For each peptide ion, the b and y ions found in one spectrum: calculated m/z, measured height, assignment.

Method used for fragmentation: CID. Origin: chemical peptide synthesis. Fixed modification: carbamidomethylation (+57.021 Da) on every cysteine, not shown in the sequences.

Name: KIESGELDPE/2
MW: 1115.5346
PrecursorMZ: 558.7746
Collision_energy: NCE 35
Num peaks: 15
242.19 20 b2
245.11 529 y2
360.14 120 y3
371.23 70 b3
458.26 20 b4
473.22 30 y4
485.25 80 b9^2
515.28 30 b5
644.33 60 b6
659.29 20 y6
746.32 60 y7
757.41 200 b7
872.44 999 b8
875.36 40 y8
969.49 30 b9

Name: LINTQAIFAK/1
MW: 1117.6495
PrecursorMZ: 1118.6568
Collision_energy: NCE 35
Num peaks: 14
341.22 72 b3
365.22 205 y3
442.27 120 b4
478.30 674 y4
549.34 698 y5
570.32 156 b5
641.36 999 b6
677.40 241 y6
754.45 554 b7
778.45 373 y7
892.49 795 y8
901.51 265 b8
972.55 325 b9
1005.57 60 y9

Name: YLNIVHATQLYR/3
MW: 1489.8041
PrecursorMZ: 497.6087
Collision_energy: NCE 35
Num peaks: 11
277.15 90 b2
391.20 20 b3
444.74 40 y7^2
451.27 10 y3
550.81 70 y9^2
579.32 10 y4
607.84 999 y10^2
664.38 130 y11^2
680.37 20 y5
751.41 40 y6
888.47 10 y7

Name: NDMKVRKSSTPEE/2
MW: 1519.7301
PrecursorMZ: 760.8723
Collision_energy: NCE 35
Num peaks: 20
361.12 20 b3
374.16 300 y3
475.20 40 y4
574.30 80 b10^2
580.82 50 y10^2
588.28 40 b5
622.82 30 b11^2
646.34 999 y11^2
649.27 20 y6
687.35 380 b12^2
703.85 80 y12^2
744.38 100 b6
777.36 30 y7
872.48 90 b7
933.46 90 y8
959.51 40 b8
1032.53 120 y9
1046.54 40 b9
1147.59 240 b10
1160.63 80 y10

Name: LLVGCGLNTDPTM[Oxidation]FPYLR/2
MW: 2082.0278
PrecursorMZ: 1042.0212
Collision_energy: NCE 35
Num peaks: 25
451.27 36 y3
543.30 54 b5
548.32 981 y4
600.32 109 b6
685.82 127 y11^2
695.39 999 y5
713.40 272 b7
827.44 200 b8
842.42 236 y6
850.89 73 y14^2
879.40 618 y15^2
928.49 527 b9
943.47 54 y7
985.48 36 y17^2
1155.55 726 y9
1241.62 91 b12
1256.60 418 y10
1370.64 763 y11
1388.65 218 b13
1483.72 91 y12
1535.72 327 b14
1540.75 200 y13
1700.78 36 y14
1757.80 73 y15
1908.92 109 b17

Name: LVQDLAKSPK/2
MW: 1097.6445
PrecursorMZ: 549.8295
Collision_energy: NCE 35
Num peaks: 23
213.16 197 b2
244.17 267 y2
322.21 70 y6^2
331.20 535 y3
341.22 113 b3
379.72 14 y7^2
384.73 14 b7^2
428.25 70 b8^2
443.75 886 y8^2
456.25 225 b4
459.29 183 y4
476.78 56 b9^2
493.29 619 y9^2
530.33 422 y5
569.33 113 b5
640.37 324 b6
643.41 338 y6
758.44 676 y7
768.46 155 b7
855.49 310 b8
886.50 999 y8
952.55 70 b9
985.57 28 y9

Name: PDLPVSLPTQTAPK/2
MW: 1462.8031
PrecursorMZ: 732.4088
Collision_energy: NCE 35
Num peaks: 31
213.09 90 b2
244.17 70 y2
315.20 30 y3
326.17 330 b3
371.71 20 y7^2
416.25 40 y4
423.22 60 b4
428.25 30 y8^2
471.77 40 y9^2
521.30 20 y10^2
522.29 150 b5
544.31 50 y5
569.83 230 y11^2
609.32 110 b6
626.37 490 y12^2
645.36 80 y6
683.88 150 y13^2
722.41 280 b7
742.41 799 y7
819.46 60 b8
855.49 260 y8
920.51 80 b9
942.53 500 y9
1041.59 120 y10
1048.57 40 b10
1138.65 999 y11
1149.61 40 b11
1220.65 90 b12
1251.73 50 y12
1317.70 10 b13
1366.76 10 y13

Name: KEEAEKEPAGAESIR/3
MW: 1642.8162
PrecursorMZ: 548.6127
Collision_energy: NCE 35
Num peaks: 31
175.12 20 y1
258.14 30 b2
288.20 10 y2
352.19 30 y7^2
375.24 110 y3
387.19 40 b3
400.72 859 y8^2
422.71 160 b7^2
458.22 50 b4
465.24 20 y9^2
471.23 50 b8^2
504.28 180 y4
506.75 200 b9^2
529.29 70 y10^2
535.26 30 b10^2
570.78 70 b11^2
575.31 110 y5
587.27 140 b5
593.81 40 y11^2
629.33 90 y12^2
632.34 559 y6
635.30 40 b12^2
678.82 20 b13^2
693.85 380 y13^2
703.37 230 y7
715.36 170 b6
735.36 20 b14^2
758.37 999 y14^2
800.43 579 y8
844.40 230 b7
929.47 80 y9

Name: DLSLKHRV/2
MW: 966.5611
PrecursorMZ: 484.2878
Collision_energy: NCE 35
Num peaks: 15
229.12 110 b2
270.17 50 y4^2
274.19 100 y2
316.15 150 b3
326.72 90 y5^2
370.23 669 y6^2
411.25 999 y3
425.75 420 b7^2
426.77 959 y7^2
429.23 50 b4
539.34 380 y4
557.33 30 b5
652.43 150 y5
739.46 190 y6
850.49 10 b7

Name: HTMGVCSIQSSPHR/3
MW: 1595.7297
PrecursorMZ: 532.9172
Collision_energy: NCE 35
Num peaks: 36
156.59 20 y2^2
175.12 60 y1
185.58 30 b3^2
205.12 40 y3^2
239.11 60 b2
248.63 30 y4^2
263.63 30 b5^2
292.15 40 y5^2
312.18 40 y2
343.64 50 b6^2
356.18 140 y6^2
370.15 20 b3
387.16 80 b7^2
409.23 410 y3
412.72 80 y7^2
427.18 80 b4
443.70 50 b8^2
456.24 60 y8^2
496.26 320 y4
507.73 60 b9^2
526.24 130 b5
551.24 70 b10^2
583.29 719 y5
585.79 80 y10^2
594.76 40 b11^2
614.30 60 y11^2
643.29 40 b12^2
679.82 260 y12^2
686.27 170 b6
711.35 999 y6
730.34 180 y13^2
773.31 300 b7
824.44 60 y7
886.39 130 b8
911.47 50 y8
1014.45 30 b9

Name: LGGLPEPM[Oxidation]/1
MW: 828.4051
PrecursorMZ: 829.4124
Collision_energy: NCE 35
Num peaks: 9
263.11 470 y2
341.22 40 b4
438.27 10 b5
489.20 999 y4
567.31 559 b6
602.29 40 y5
659.31 60 y6
664.37 30 b7
716.33 20 y7

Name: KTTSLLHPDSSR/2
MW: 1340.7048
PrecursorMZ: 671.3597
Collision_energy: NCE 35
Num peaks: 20
349.18 339 y3
349.66 51 y6^2
462.75 17 y8^2
464.21 51 y4
506.26 51 y9^2
531.31 102 b5
556.79 237 y10^2
561.26 999 y5
607.31 728 y11^2
644.40 390 b6
698.32 847 y6
781.46 677 b7
811.41 474 y7
878.51 17 b8
924.49 102 y8
993.54 322 b9
1011.52 119 y9
1112.57 152 y10
1167.60 34 b11
1213.62 68 y11